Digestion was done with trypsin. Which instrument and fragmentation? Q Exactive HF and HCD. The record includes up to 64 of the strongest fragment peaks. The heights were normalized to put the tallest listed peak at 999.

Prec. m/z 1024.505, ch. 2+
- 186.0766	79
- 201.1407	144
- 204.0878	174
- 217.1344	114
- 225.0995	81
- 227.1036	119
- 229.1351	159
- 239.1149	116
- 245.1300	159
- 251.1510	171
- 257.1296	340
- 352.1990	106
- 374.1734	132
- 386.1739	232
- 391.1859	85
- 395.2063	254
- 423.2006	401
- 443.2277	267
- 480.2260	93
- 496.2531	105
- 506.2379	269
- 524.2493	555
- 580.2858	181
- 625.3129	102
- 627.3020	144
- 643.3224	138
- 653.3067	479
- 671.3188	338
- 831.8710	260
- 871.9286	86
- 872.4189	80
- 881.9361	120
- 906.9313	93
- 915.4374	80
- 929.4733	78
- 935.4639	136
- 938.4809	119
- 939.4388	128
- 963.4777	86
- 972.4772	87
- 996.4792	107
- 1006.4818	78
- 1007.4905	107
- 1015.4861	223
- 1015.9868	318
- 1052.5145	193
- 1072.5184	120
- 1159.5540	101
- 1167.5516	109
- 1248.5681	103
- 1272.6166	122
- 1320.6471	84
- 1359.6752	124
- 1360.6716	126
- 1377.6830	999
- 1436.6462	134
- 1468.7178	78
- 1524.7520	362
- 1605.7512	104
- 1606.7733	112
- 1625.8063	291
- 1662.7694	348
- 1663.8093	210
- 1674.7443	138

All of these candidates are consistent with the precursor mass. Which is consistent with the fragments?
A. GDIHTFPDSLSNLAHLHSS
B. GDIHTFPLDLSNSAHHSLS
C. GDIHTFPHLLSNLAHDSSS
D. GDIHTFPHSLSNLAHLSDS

Answer: B (GDIHTFPLDLSNSAHHSLS). A count of matched b and y ions gives 12 for A, 17 for B, 8 for C and 8 for D.

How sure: confident, 99%
Fragment ions:
y13	1377.68
b5	524.25
b6-H2O	653.31
b4	423.20
y14	1524.75
b6	671.32
parent-NH3(2+)	1015.99
y15	1625.81
b5-H2O	506.24
y4	443.23
a4	395.21
parent-H2O(2+)	1015.49
y10	1052.51
y5	580.29
internal IH	251.15
internal FP	245.13
a6	643.32
y9	939.44
y13-NH3	1360.67
y13-H2O	1359.68
y16(2+)	881.94
y17(2+)	938.48
internal HT	239.11
internal FP-CO	217.13
y11	1167.55
b9	996.48
internal IHT	352.20
a5	496.25
b17-NH3(2+)	906.93
b16(2+)	871.93
b18-NH3(2+)	963.48
internal HS	225.10
b17(2+)	915.44
b14	1468.72
y17-H2O(2+)	929.47